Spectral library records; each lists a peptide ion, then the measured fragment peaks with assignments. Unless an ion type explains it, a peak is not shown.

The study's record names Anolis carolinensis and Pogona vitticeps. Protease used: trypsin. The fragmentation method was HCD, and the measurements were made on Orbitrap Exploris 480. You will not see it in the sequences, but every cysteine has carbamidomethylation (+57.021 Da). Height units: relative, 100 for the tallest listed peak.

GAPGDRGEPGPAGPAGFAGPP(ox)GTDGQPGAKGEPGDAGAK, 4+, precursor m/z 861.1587
1725.815[7] <y19>
1619.757[12] <b19>
1344.638[7] <b16>
1339.658[15] <y15>
1287.611[7] <b15>
1162.560[12] <y26(2+) iso1>
1162.057[7] <y26(2+)>
1154.583[36] <y13>
1119.519[44] <b13>
1113.525[6] <y25(2+)>
1078.020[22] <y24(2+)>
1062.502[28] <b12>
1049.501[10] <y23(2+)>
1034.507[10] <a12>
991.464[8] <b11>
975.964[41] <y22(2+)>
967.461[5] <y22-NH3(2+)>
940.446[85] <y21(2+)>
931.449[8] <y21-H2O(2+)>
929.471[7] <y10>
911.936[100] <y20(2+)>
902.942[11] <y20-H2O(2+)>
901.442[8] <y31(3+)>
894.411[22] <b10>
863.409[46] <y19(2+)>
854.405[7] <y19-H2O(2+)>
810.382[17] <b19(2+)>
806.882[6] <y18(2+)>
801.376[20] <y9>
794.043[6] <y27(3+)>
781.874[18] <b18(2+)>
778.377[5] <y17(2+)>
775.036[16] <y26(3+)>
746.353[28] <b17(2+)>
740.335[43] <b8>
737.347[5] <b17-H2O(2+)>
712.335[5] <a8>
672.821[24] <b16(2+)>
670.334[13] <y15(2+)>
644.309[18] <b15(2+)>
627.302[5] <y21(3+)>
615.312[36] <y7>
612.277[12] <internal PGDRGE>
608.292[59] <y20(3+)>
577.797[14] <y13(2+)>
575.940[11] <y19(3+)>
560.264[14] <b13(2+)>
541.226[6] <internal PP(ox)GTDG>
531.754[6] <b12(2+)>
501.247[8] <internal PAGFAG>
496.235[12] <b11(2+)>
487.222[4] <b11-H2O(2+)>
484.205[10] <internal PP(ox)GTD>
444.224[5] <internal PAGFA>
380.193[6] <internal PGPAG>
346.210[30] <y4>
323.172[5] <internal PGPA>
283.140[5] <b4>
275.173[6] <y3>
270.109[4] <internal PGD>
226.122[17] <b3>
169.098[7] <internal AP>
155.082[15] <internal PG>
141.103[4] <internal AP-CO>
129.103[6] <y1-H2O>
127.087[19] <internal PG-CO>
120.081[9] <immonium F>
How sure: 85%

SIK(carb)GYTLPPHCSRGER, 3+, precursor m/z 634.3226
1095.520[5] <y9>
1078.484[7] <y9-NH3>
998.465[2] <y8>
981.436[2] <y8-NH3>
850.920[16] <y14(2+)>
842.408[36] <y14-NH3(2+)>
765.371[100] <y13(2+)>
756.862[7] <y13-NH3(2+)>
756.365[5] <y13-H2O(2+)>
736.859[20] <y12(2+)>
728.349[2] <y12-NH3(2+)>
655.328[36] <y11(2+)>
646.318[2] <y11-H2O(2+)>
604.804[18] <y10(2+)>
548.261[75] <y9(2+)>
539.748[16] <y9-NH3(2+)>
539.260[3] <y9-H2O(2+)>
499.734[6] <y8(2+)>
451.207[2] <y7(2+)>
442.697[2] <y7-NH3(2+)>
429.249[1] <b4>
412.221[1] <b4-NH3>
392.192[1] <internal K(carb)GY>
372.230[5] <b3>
355.201[2] <b3-NH3>
322.141[5] <internal GYT>
304.130[2] <internal GYT-H2O>
201.124[10] <b2>
175.120[7] <y1>
173.129[44] <a2>
136.076[7] <immonium Y>
129.114[1] <immonium R>
How sure: 85%